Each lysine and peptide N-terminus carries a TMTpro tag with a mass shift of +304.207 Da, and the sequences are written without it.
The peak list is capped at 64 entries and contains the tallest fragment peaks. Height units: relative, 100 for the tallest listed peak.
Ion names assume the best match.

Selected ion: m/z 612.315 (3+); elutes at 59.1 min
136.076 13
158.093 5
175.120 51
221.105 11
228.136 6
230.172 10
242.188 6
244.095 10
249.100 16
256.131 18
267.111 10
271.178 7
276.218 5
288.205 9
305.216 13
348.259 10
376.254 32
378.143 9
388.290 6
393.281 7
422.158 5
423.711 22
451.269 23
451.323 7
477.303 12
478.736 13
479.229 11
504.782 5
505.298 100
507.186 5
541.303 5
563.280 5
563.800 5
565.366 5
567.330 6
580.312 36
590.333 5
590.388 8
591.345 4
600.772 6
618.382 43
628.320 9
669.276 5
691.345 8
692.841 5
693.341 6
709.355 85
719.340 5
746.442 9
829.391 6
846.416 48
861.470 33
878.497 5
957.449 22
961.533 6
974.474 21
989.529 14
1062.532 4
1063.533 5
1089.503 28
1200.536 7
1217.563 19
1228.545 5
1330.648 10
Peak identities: y1 +R = 175.120; y2 +I = 288.205; y3 +Y = 451.269; y4 +E = 580.312; y5 +E = 709.355; y6 +H = 846.416; y6(2+) = 423.711; y7 +Q = 974.474; y8 +D = 1089.503; y9 +Q = 1217.563; y10 +I = 1330.648; b1 +A = 376.254; b2 +E = 505.298; b3 +I = 618.382; b4 +Q = 746.442; b5 +D = 861.470; b6 +Q = 989.529; b7(2+) +H = 563.800; b8(2+) +E = 628.320; b9(2+) +E = 692.841; y1-NH3 = 158.093; y2-NH3 = 271.178; y5-H2O = 691.345; y6-NH3 = 829.391; y7-NH3 = 957.449; y7-H2O(2+) = 478.736; y7-NH3(2+) = 479.229; y9-NH3 = 1200.536; y9-NH3(2+) = 600.772; a1 = 348.259; a2 = 477.303; a3 = 590.388; a6 = 961.533; int. QD = 244.095; int. HE-H2O = 249.100; int. HE = 267.111; int. EEY = 422.158; imm(Y) = 136.076; intact tag = 305.216; b9(2+) 13C = 693.341
Call: AEIQDQHEEYIR
Conf.: fairly confident, 90%
Elemental formula: C73[13C]7H124N20[15N]2O27; Matched intensity: 84%

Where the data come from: The biological material was derived from Mus musculus. The enzyme used for digestion was trypsin. These are HCD spectra acquired on Orbitrap Exploris 480.